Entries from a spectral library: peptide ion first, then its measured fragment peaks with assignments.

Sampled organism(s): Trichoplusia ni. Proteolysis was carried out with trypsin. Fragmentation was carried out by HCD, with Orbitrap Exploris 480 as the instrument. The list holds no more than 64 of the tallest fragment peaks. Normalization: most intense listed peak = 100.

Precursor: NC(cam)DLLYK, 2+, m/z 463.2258
127.087 ... 8
129.102 ... 39 y1-H2O
130.087 ... 40 y1-NH3
132.077 ... 48
133.043 ... 8 Imm-C(cam)
136.076 ... 23 Imm-Y
140.781 ... 7
145.590 ... 6
147.113 ... 73 y1
173.092 ... 7
229.119 ... 16 internal-DL
230.060 ... 9
230.673 ... 7
239.131 ... 7
247.565 ... 6
275.081 ... 12 b2
276.065 ... 10 internal-C(cam)D
292.166 ... 11 y2-H2O
310.176 ... 100 y2
314.044 ... 24
340.564 ... 6
342.202 ... 12 internal-DLL
373.083 ... 9 b3-NH3
388.979 ... 6
389.149 ... 19 internal-C(cam)DL
390.107 ... 11 b3
397.699 ... 8
399.133 ... 14
400.695 ... 20
423.260 ... 31 y3
464.907 ... 7
503.189 ... 7 b4
536.344 ... 41 y4
651.372 ... 40 y5
700.280 ... 7
811.399 ... 15 y6
821.387 ... 17
Certainty: high

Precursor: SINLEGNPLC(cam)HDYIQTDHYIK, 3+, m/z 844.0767
129.102 ... 8 y1-H2O
130.086 ... 5 y1-NH3
136.076 ... 4 Imm-Y
147.113 ... 8 y1
173.128 ... 100 a2
183.113 ... 4 b2-H2O
183.149 ... 4 internal-PL-CO
200.139 ... 20 internal-IN-CO
201.123 ... 21 b2
211.144 ... 3 internal-PL
228.134 ... 13 internal-IN
260.197 ... 4 y2
315.166 ... 34 b3
357.176 ... 4 internal-NLE
423.260 ... 7 y3
428.250 ... 5 b4
560.320 ... 17 y4
570.300 ... 3
609.288 ... 3 b11-H2O++
690.803 ... 5
707.361 ... 6
758.347 ... 5
758.917 ... 15
772.840 ... 6
776.401 ... 3 y6
796.860 ... 4 y12++
797.367 ... 7 y12++ isotope
828.879 ... 4
835.826 ... 8
835.935 ... 4
836.224 ... 4
840.858 ... 3
853.904 ... 3
887.433 ... 4 y7-NH3
892.927 ... 4 y14-H2O++
899.401 ... 3
901.929 ... 28 y14++
904.451 ... 9 y7
914.401 ... 3
923.375 ... 3
954.924 ... 3
959.451 ... 4
967.515 ... 11
970.419 ... 3
978.941 ... 7 y16-NH3++
987.457 ... 11 y16++
1017.539 ... 4 y8
1035.472 ... 5
1042.980 ... 6 y17-H2O++
1043.479 ... 12 y17-NH3++
1051.993 ... 11 y17++
1080.595 ... 7
1092.495 ... 3
1108.526 ... 7 y18++
1165.551 ... 9 y19++
1180.603 ... 6 y9
1193.683 ... 4
1244.548 ... 3
1295.631 ... 8 y10
1419.771 ... 7
1432.686 ... 8 y11
1544.661 ... 3
1592.714 ... 9 y12
1802.854 ... 4 y14
Certainty: high

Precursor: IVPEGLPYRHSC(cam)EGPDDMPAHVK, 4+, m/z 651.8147
129.102 ... 11 y1-H2O
130.086 ... 8 y1-NH3
147.113 ... 9 y1
185.165 ... 100 a2
199.108 ... 19 internal-PE-CO
200.009 ... 6
213.160 ... 32 b2
223.903 ... 7
227.102 ... 27 internal-PE
246.182 ... 11 y2
253.227 ... 7
272.491 ... 6
276.169 ... 19 y5++
280.831 ... 7
284.124 ... 34 internal-PEG
306.157 ... 11 internal-PAH
369.211 ... 35
383.238 ... 8 y3
397.208 ... 17 internal-PEGL
453.151 ... 7
454.278 ... 12 y4
456.158 ... 7
479.018 ... 7
532.902 ... 8
551.329 ... 58 y5
570.911 ... 10
571.244 ... 19
658.312 ... 11
663.797 ... 9
664.298 ... 12
682.371 ... 18 y6
692.312 ... 21
712.346 ... 17
721.362 ... 12
754.822 ... 9
797.400 ... 12 y7
798.029 ... 34 y21+++
798.702 ... 26
846.857 ... 14
855.861 ... 51
862.362 ... 8
875.859 ... 11
921.388 ... 14
989.425 ... 8
998.446 ... 42 y17++
1005.431 ... 14
1066.487 ... 12 y10
1074.969 ... 9
1083.500 ... 17 y19++
1083.997 ... 27 y19++ isotope
1096.584 ... 8
1148.023 ... 11 y20++
1314.507 ... 9
1315.528 ... 9
1363.931 ... 8
1422.180 ... 7
2255.940 ... 8
Certainty: high